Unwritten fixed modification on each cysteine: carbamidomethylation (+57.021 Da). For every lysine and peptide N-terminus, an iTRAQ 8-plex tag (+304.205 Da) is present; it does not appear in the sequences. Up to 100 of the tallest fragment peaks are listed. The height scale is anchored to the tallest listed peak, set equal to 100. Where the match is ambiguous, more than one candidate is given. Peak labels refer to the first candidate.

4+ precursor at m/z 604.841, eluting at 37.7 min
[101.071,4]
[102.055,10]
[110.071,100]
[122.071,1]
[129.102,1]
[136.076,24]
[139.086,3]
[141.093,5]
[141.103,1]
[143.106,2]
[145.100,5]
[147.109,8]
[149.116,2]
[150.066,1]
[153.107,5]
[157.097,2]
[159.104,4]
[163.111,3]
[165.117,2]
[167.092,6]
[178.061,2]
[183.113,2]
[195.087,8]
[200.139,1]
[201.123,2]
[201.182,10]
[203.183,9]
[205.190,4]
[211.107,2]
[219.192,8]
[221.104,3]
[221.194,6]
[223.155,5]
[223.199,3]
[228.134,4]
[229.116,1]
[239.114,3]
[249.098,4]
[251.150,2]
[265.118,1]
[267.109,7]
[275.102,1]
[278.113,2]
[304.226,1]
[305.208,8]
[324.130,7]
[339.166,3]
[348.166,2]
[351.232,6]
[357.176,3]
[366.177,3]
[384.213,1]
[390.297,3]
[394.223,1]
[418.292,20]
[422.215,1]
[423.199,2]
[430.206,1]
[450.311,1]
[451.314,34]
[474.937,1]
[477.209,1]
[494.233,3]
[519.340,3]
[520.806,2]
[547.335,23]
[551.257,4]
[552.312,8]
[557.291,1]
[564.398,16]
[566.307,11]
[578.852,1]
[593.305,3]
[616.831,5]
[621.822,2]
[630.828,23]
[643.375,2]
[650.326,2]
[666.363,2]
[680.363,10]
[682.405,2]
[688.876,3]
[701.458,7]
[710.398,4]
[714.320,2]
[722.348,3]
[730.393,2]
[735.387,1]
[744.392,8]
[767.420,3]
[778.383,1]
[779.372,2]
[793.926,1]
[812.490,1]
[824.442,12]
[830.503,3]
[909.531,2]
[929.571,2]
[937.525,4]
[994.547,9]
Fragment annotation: y1 +K at 451.31 | y2 +I at 564.40 | y3 +H at 701.46 | y3++ at 351.23 | y4 +E at 830.50 | y5 +V at 929.57 | y7++ +VQ at 578.85 | y8++ +E at 643.38 | y9+++ +H at 474.94 | b1 +I at 418.29 | b2 +E at 547.34 | b3 +Y at 710.40 | b4 +G at 767.42 | b5 +G at 824.44 | b6 +L at 937.53 | b7 +G at 994.55 | b8++ +H at 566.31 | b9++ +E at 630.83 | b10++ +V at 680.36 | b11++ +Q at 744.39 | b12++ +V at 793.93 | y4-H2O at 812.49 | y6-NH3++ at 520.81 | b9-H2O++ at 621.82 | b11-H2O++ at 735.39 | a1 at 390.30 | a2 at 519.34 | a3 at 682.41 | a6 at 909.53 | GH-CO internal at 167.09 | GH internal at 195.09 | VQ-CO internal at 200.14 | EV-CO internal at 201.12 | EV-H2O internal at 211.11 | HI-CO internal at 223.16 | VQ internal at 228.13 | EV internal at 229.12 | HE-CO internal at 239.11 | HE-H2O internal at 249.10 | HI internal at 251.15 | HE internal at 267.11 | YGG internal at 278.11 | GHE internal at 324.13 | EVQ-H2O internal at 339.17 | HEV-H2O internal at 348.17 | EVQ internal at 357.18 | HEV internal at 366.18 | GHEV internal at 423.20 | HEVQ internal at 494.23 | imm Q at 101.07 | imm E at 102.06 | imm H at 110.07 | imm Y at 136.08
Proposed peptide: IEYGGLGHEVQVEHIK
How sure: near certain
Formula: C95[13C]14H174N28[15N]2O31; Monoisotopic mass: 2415.3372 Da; Share of listed intensity explained: 74%; Bond coverage: 15 of 15; Order not shown by the fragments: none

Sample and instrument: The biological source of the sample is Capra hircus. The sample: strain: Anhui white goat; material: ovary; itraq mix: prepubertal and pubertal ovaries. The protease here was trypsin. Acquisition was done on Q Exactive HF.